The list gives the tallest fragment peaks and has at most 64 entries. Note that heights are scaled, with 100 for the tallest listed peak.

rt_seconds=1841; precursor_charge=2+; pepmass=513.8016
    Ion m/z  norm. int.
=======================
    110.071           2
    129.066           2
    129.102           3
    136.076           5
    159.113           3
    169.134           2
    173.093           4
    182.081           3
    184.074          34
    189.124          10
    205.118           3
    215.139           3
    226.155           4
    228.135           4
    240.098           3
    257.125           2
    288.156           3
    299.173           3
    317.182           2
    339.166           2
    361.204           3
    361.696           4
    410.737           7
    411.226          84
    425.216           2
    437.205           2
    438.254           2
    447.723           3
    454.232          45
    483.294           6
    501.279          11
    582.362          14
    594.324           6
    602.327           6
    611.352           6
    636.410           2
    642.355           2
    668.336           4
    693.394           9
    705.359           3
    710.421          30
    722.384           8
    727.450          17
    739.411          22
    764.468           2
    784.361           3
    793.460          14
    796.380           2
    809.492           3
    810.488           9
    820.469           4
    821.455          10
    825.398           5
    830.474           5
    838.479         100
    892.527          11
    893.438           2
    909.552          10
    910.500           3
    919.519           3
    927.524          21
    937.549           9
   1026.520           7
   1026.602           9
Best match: VPKSAVQQVA
Conf.: 99%
Other possibilities: nothing close
Precursor error: +1.7 ppm; Cleavages seen: 7 of 9; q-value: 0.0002; Order not fixed by the main ion series: K3-A5
What each peak is:
169.134  a2
189.124  y2
226.155  internal PK
228.135  internal VQ
257.125  internal QQ
299.173  y3-H2O
317.182  y3
410.737  b8-H2O^2
411.226  b8-NH3^2
483.294  b5
582.362  b6
611.352  internal PKSAVQ
693.394  b7-NH3
710.421  b7
810.488  a8
820.469  b8-H2O
821.455  b8-NH3
830.474  y8
838.479  b8
909.552  a9
910.500  y9-NH3
927.524  y9
937.549  b9
1026.602  parent

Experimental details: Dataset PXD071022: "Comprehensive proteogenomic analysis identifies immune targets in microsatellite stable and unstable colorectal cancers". Species of origin: Homo sapiens. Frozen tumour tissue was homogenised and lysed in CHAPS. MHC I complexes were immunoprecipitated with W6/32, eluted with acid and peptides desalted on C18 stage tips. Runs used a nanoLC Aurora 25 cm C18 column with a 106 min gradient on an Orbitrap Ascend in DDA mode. The sample: material: primary tumor tissue (large intestine); clinical group: mucinous adenocarcinoma; extract: HLA class I peptides (W6/32 immunoprecipitation). No protease was added before measurement. Acquired on Orbitrap Ascend.